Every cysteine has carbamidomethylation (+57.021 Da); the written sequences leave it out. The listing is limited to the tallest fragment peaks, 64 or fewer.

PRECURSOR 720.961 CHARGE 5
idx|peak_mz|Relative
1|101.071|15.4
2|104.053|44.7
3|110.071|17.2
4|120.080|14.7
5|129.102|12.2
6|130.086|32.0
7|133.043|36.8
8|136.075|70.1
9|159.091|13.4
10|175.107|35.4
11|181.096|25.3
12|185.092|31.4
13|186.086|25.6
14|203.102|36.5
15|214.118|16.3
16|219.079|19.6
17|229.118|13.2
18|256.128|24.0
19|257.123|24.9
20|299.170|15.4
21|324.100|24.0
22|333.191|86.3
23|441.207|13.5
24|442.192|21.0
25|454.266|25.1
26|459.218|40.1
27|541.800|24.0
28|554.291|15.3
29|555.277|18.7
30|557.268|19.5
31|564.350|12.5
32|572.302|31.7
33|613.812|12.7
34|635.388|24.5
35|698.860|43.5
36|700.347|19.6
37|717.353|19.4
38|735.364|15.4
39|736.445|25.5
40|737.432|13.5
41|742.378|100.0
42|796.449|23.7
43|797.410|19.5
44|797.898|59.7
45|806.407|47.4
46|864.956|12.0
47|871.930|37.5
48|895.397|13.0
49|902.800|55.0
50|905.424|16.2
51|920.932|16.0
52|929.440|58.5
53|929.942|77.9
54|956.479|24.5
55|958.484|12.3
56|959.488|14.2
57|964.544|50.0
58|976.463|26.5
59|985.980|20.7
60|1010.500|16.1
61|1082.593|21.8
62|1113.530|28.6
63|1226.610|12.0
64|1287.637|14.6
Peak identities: y2 (333.191), y7 (905.424), y8 (976.463), y9 (1113.530), y9^2 (557.268), y10 (1226.610), y10^2 (613.812), y12^2 (698.860), y13^2 (742.378), y14^2 (806.407), y15^2 (871.930), y16^2 (929.440), y17^2 (985.980), y24^3 (902.800), y26^3 (1010.500), b2 (203.102), b5 (459.218), b6 (572.302), b7 (735.364), b8 (895.397), y1-H2O (129.102), y1-NH3 (130.086), y14-H2O^2 (797.410), y14-NH3^2 (797.898), y16-NH3^2 (920.932), b2-H2O (185.092), b3-H2O (256.128), b5-H2O (441.207), b5-NH3 (442.192), b6-H2O (554.291), b6-NH3 (555.277), a2 (175.107), prec-H2O^5 (717.353), internal AN (186.086), internal LD (229.118), internal ANA (257.123), internal NAI (299.170), internal YC (324.100), internal PPKLQ (564.350), internal PPKLQA (635.388), immonium Q (101.071), immonium M (104.053), immonium H (110.071), immonium C(cam) (133.043), immonium Y (136.075), immonium W (159.091), y16^2 iso1 (929.942)
Match: TTANAIYCPPKLQATLDMQSGIIHAAEEKDWK
Chance of being right: 99%
Modifications: only the fixed ones | Explained intensity: 80% | Protein: 26S proteasome non-ATPase regulatory subunit 11 (PSMD11, O00231) | Location: 195-226 | Taxon: Homo sapiens

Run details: This one is from Homo sapiens. Recorded for this sample: extract: whole proteome; method: triplex SILAC (light/medium/heavy), basic reversed-phase fractionation, Q Exactive; silac mix: light lenalidomide 1 uM, medium lenalidomide 10 uM, heavy DMSO; fraction: 15. Enzyme used for proteolysis: trypsin. Fragmented using HCD.